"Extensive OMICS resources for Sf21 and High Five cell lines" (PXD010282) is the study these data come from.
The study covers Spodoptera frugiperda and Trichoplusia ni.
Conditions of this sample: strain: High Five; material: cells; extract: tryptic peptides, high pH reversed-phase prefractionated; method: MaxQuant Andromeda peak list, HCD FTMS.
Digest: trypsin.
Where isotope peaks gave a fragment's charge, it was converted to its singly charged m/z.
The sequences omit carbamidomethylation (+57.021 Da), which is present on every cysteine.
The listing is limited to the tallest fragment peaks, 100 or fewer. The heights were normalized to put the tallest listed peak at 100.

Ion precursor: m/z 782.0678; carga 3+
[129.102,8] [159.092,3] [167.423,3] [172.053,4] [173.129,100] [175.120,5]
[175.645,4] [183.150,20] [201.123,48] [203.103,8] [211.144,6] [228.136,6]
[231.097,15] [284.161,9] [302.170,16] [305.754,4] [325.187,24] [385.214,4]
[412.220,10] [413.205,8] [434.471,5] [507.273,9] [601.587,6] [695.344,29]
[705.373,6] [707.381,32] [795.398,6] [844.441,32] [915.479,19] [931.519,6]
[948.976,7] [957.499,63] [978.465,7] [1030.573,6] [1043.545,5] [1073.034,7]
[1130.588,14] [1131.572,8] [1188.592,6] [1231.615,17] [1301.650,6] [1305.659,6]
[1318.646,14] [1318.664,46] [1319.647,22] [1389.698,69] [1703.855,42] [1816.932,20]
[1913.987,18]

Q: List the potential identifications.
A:
1. TVTEPLNSLASTSQAHSIFGGAR (near certain, 99%)

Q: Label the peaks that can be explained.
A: y1+ 175.120, y5+ 507.273, y7+ 707.381, y8+ 844.441, y9+ 915.479, y10+ 1043.545, y11+ 1130.588, y12+ 1231.615, y13+ 1318.646, y14+ 1389.698, y14++ 695.344, y16++ 795.398, y17+ 1703.855, y18+ 1816.932, y19+ 1913.987, y19++ 957.499, b2+ 201.123, b3+ 302.170, b13+ 1301.650, y19-NH3++ 948.976, b3-H2O+ 284.161, b4-H2O+ 413.205, a2+ 173.129, internal-PL-CO 183.150, internal-TE-CO 203.103, internal-PL 211.144, internal-LN 228.136, internal-TE 231.097, internal-PLN 325.187, internal-PLNS 412.220, y13+ iso1 1319.647